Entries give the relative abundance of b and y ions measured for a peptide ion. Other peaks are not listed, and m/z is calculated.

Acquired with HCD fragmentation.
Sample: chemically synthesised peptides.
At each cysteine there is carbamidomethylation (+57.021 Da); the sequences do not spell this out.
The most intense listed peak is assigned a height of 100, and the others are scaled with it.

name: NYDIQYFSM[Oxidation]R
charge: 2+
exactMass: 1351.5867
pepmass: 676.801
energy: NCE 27
mzs: [175.1190, 278.1135, 322.1544, 393.1405, 409.1864, 424.1920, 480.7340, 506.2245, 556.2548, 619.7792, 634.2831, 719.3181, 797.3464, 847.3767, 944.4149, 960.4608, 1075.4877, 1238.5510]
intensities: [6, 100, 5, 90, 30, 2, 2, 16, 45, 3, 6, 76, 5, 85, 1, 34, 73, 1]
assignment: ["y1", "b2", "y2", "b3", "y3", "y6++", "y7++", "b4", "y4", "y9++", "b5", "y5", "b6", "y6", "b7", "y7", "y8", "y9"]

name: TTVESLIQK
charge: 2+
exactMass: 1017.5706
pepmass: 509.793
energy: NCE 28
mzs: [147.1128, 203.1026, 275.1714, 302.1711, 388.2554, 408.7449, 431.2137, 459.2687, 501.3395, 588.3715, 631.3297, 717.4141, 816.4825, 917.5302]
intensities: [7, 51, 14, 3, 10, 10, 3, 3, 4, 37, 1, 75, 100, 8]
assignment: ["y1", "b2", "y2", "b3", "y3", "y7++", "b4", "y8++", "y4", "y5", "b6", "y6", "y7", "y8"]

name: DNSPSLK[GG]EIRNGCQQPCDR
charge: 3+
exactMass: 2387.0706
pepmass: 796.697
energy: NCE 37
mzs: [175.1190, 230.0771, 290.1459, 317.1092, 547.2293, 645.7750, 675.2879, 702.3170, 766.8383, 887.9072, 944.4493, 987.9653, 1020.3986, 1036.4917, 1080.0077, 1134.4415]
intensities: [62, 78, 6, 14, 49, 17, 12, 46, 51, 60, 37, 82, 17, 100, 37, 18]
assignment: ["y1", "b2", "y2", "b3", "y4", "y10++", "y5", "y11++", "y12++", "y13++", "y14++", "y15++", "y8", "y16++", "y17++", "y9"]

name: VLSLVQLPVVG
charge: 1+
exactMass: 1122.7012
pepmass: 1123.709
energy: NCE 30
mzs: [213.1598, 300.1918, 371.2289, 413.2758, 484.3130, 512.3442, 640.4028, 753.4869, 850.5397]
intensities: [31, 62, 74, 85, 19, 74, 100, 84, 8]
assignment: ["b2", "b3", "y4", "b4", "y5", "b5", "b6", "b7", "b8"]

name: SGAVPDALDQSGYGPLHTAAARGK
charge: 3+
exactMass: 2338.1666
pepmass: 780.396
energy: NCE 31
mzs: [145.0608, 147.1128, 204.1343, 216.0979, 315.1663, 360.2354, 431.2725, 502.3096, 539.8094, 573.3467, 598.2831, 621.3411, 649.8518, 674.3944, 693.3679, 757.3972, 811.4533, 814.9106, 871.4526, 906.9712, 954.4527, 964.4847, 990.4765, 1013.0110, 1021.5901, 1062.5453, 1078.6116, 1241.6749, 1298.6964, 1385.7284, 1513.7870, 1628.8140]
intensities: [22, 8, 3, 100, 13, 3, 5, 6, 5, 8, 2, 2, 5, 17, 11, 13, 9, 18, 8, 15, 5, 10, 3, 61, 8, 3, 13, 2, 7, 8, 4, 4]
assignment: ["b2", "y1", "y2", "b3", "b4", "y3", "y4", "y5", "y11++", "y6", "b7", "y12++", "y13++", "y7", "y14++", "y15++", "y8", "y16++", "y17++", "y18++", "b10", "y19++", "b21++", "y20++", "y10", "y21++", "y11", "y12", "y13", "y14", "y15", "y16"]

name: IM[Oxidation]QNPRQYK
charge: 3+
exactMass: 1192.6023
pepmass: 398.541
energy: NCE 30
mzs: [147.1128, 261.1267, 310.1761, 346.1979, 378.6947, 403.2194, 438.2347, 442.7240, 467.2487, 503.2282, 524.2557, 540.7664, 594.3358, 691.3886, 805.4315, 933.4901]
intensities: [48, 8, 12, 14, 1, 15, 2, 2, 30, 1, 3, 100, 3, 45, 30, 4]
assignment: ["y1", "b2", "y2", "y5++", "b6++", "y6++", "y3", "b7++", "y7++", "b4", "b8++", "y8++", "y4", "y5", "y6", "y7"]

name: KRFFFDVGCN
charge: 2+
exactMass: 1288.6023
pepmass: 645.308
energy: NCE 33
mzs: [133.0608, 285.2033, 293.0914, 350.1129, 363.7079, 421.2214, 432.2718, 449.1813, 470.7556, 499.2664, 579.3401, 711.2767, 726.4086, 841.4355, 940.5040, 997.5254, 1157.5560, 1161.5146]
intensities: [56, 9, 53, 19, 2, 28, 3, 10, 11, 7, 6, 1, 15, 100, 27, 40, 4, 2]
assignment: ["y1", "b2", "y2", "y3", "b5++", "b6++", "b3", "y4", "b7++", "b8++", "b4", "y6", "b5", "b6", "b7", "b8", "b9", "y9"]

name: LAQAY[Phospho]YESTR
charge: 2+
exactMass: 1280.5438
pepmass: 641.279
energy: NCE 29
mzs: [175.1190, 185.1284, 276.1666, 313.1870, 363.1987, 492.2412, 549.2186, 584.7372, 655.3046, 898.3342, 969.3713, 1097.4299, 1168.4670]
intensities: [13, 22, 11, 22, 29, 20, 24, 18, 37, 53, 100, 4, 13]
assignment: ["y1", "b2", "y2", "b3", "y3", "y4", "y8++", "y9++", "y5", "y6", "y7", "y8", "y9"]